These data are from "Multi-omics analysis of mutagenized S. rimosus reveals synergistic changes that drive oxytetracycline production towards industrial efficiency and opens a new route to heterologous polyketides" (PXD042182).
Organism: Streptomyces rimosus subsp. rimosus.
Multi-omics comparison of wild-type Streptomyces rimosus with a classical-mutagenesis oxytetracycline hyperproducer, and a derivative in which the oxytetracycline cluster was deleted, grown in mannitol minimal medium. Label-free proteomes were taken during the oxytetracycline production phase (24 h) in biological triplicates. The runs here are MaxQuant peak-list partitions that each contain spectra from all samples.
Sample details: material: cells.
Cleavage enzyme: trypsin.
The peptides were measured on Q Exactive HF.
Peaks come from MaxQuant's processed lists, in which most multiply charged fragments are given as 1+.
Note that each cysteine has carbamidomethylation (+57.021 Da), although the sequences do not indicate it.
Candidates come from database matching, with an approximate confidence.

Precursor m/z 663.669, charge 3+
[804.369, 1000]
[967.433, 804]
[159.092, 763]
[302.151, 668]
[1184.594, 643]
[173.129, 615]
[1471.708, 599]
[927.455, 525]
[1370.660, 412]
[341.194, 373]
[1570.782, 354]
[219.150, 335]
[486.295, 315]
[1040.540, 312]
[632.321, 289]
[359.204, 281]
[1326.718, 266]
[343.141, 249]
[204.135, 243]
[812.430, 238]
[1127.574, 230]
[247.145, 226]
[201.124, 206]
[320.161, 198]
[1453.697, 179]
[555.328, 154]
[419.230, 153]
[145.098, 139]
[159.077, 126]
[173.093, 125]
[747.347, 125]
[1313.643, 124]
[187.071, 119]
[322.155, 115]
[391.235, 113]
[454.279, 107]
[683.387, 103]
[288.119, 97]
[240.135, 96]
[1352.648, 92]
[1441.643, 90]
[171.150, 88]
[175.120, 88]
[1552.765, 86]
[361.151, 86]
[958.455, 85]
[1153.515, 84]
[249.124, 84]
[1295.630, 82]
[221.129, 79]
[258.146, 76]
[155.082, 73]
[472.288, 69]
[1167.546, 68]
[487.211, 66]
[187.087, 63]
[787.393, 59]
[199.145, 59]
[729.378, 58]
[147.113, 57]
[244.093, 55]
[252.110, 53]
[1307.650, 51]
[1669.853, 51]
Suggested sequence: ATFVVTGEGSLDEQTLHGK, confident
Modifications: none
Matched intensity: 63%
Backbone bonds with an ion: 17 of 18
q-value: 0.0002
Taxon: Streptomyces rimosus
Measured neutral mass: 1987.985 Da
Assigned peaks: 302.151 b3-H2O | 1184.594 y11 | 173.129 int. VT-CO | 1471.708 y14 | 927.455 y8 | 1370.660 y13 | 341.194 y3 | 1570.782 y15 | 219.150 int. FV-CO | 1040.540 y9 | 204.135 y2 | 812.430 y7 | 1127.574 y10 | 247.145 int. FV | 201.124 int. VT | 320.161 b3 | 1453.697 y14-H2O | 555.328 y5 | 419.230 b4 | 145.098 a2 | 159.077 int. TG | 173.093 b2 | 1313.643 y12 | 187.071 int. GE | 391.235 a4 | 454.279 y4 | 683.387 y6 | 288.119 int. TGE | 240.135 int. VTG-H2O | 1352.648 y13-H2O | 171.150 int. VV-CO | 1552.765 y15-H2O | 249.124 int. TF | 1295.630 y12-H2O | 221.129 int. TF-CO | 258.146 int. VTG | 155.082 b2-H2O | 199.145 int. VV | 147.113 y1 | 244.093 int. GEG | 1669.853 y16